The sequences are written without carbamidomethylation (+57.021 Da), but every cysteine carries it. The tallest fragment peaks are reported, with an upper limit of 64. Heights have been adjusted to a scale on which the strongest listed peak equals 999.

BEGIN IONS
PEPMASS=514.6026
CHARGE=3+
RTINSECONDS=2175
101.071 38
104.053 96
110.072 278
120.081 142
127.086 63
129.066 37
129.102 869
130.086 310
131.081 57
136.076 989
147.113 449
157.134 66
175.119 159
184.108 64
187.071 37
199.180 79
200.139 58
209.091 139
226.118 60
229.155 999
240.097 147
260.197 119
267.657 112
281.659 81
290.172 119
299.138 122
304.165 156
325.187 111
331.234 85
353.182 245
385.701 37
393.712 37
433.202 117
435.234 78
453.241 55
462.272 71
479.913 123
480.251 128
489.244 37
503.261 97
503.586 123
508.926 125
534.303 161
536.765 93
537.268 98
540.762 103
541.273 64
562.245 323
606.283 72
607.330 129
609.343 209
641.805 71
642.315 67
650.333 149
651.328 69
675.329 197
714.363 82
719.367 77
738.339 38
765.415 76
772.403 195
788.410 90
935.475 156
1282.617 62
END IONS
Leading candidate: NKNIHYYFMALK
How sure: firm
Modifications: none
Formula: C73H108N18O17S
Monoisotopic mass: 1540.7861 Da
Precursor error: -0.1 ppm
Source protein: Histone-lysine N-methyltransferase SETD2 (SETD2, Q9BYW2)
Position in protein: 1599-1610
Taxon: Homo sapiens
Observed mass: 1540.786 Da
Assignments: 104.053 [imm(M)], 110.072 [imm(H)], 120.081 [imm(F)], 129.102 [y1-H2O], 130.086 [y1-NH3], 136.076 [imm(Y)], 147.113 [y1], 226.118 [b2-NH3], 260.197 [y2], 304.165 [b5 2+], 331.234 [y3], 385.701 [b6 2+], 453.241 [b4-NH3], 462.272 [y4], 508.926 [p-NH3 3+], 536.765 [y8 2+], 537.268 [y8 2+ M+1], 540.762 [b8 2+], 606.283 [b9 2+], 607.330 [b5], 609.343 [y5], 641.805 [b10 2+], 650.333 [y10 2+], 772.403 [y6], 935.475 [y7], 1282.617 [b10]

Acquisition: Sample organism: Homo sapiens. Recorded for this sample: strain: HEK293T; medium: DMEM with 10% fetal calf serum and 2 mM glutamine; method: Q Exactive, HCD, label-free. Protein digestion was performed with trypsin. The fragmentation method was HCD.